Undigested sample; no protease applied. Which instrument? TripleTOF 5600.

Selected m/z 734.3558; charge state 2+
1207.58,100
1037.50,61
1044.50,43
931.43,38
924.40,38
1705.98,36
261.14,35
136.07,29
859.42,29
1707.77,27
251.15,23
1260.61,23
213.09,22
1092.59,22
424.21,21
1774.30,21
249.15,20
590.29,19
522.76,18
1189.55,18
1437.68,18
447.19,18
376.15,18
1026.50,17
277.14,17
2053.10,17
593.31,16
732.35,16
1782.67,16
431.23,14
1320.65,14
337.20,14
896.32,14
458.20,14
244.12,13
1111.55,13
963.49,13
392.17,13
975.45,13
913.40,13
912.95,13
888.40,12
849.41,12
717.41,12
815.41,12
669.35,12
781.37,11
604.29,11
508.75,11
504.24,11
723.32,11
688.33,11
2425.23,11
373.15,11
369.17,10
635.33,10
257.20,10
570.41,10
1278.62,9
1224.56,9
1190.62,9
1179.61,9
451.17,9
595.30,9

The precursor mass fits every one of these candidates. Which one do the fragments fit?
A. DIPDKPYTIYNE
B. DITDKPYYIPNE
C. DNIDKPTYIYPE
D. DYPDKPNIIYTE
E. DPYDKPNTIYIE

Selected: E, DPYDKPNTIYIE. Series b and y, matched ions: 1 for A, 2 for B, 2 for C, 5 for D and 11 for E.

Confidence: very strong
Annotated peaks:
mz,ion
136.07,immonium Y
213.09,b2
261.14,y2
376.15,b3
424.21,y3
522.76,b9^2
595.30,b10-18^2
604.29,b10^2
913.40,b8-18
931.43,b8
1026.50,b9-18
1044.50,b9
1092.59,y9
1189.55,b10-18
1207.58,b10
1320.65,b11